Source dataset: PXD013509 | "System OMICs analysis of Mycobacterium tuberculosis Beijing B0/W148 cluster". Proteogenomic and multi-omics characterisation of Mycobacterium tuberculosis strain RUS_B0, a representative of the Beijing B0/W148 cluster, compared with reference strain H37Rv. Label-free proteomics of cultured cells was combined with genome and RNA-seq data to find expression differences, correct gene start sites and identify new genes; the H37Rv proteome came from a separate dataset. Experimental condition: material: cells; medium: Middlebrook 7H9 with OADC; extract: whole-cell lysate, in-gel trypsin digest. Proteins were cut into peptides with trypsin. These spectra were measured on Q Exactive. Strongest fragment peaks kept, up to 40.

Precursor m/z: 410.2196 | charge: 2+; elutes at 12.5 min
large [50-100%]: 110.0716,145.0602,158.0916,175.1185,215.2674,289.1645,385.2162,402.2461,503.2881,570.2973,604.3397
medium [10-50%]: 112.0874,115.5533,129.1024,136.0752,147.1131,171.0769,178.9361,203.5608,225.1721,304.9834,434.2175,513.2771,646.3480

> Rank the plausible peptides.
SGATTLGGR (99%)

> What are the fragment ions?
R-NH3 immonium (112.0874), b(2)+ (145.0602), y(1)-NH3+ (158.0916), y(1)+ (175.1185), y(3)+ (289.1645), y(4)-NH3+ (385.2162), y(4)+ (402.2461), y(5)+ (503.2881), y(6)+ (604.3397)

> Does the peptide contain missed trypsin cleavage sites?
None.

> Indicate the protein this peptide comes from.
Acetyl-CoA acetyltransferase (ERS094118_02744, A0AB33SVA5), residues 330 to 338; it is shared, with other genes numbering 2.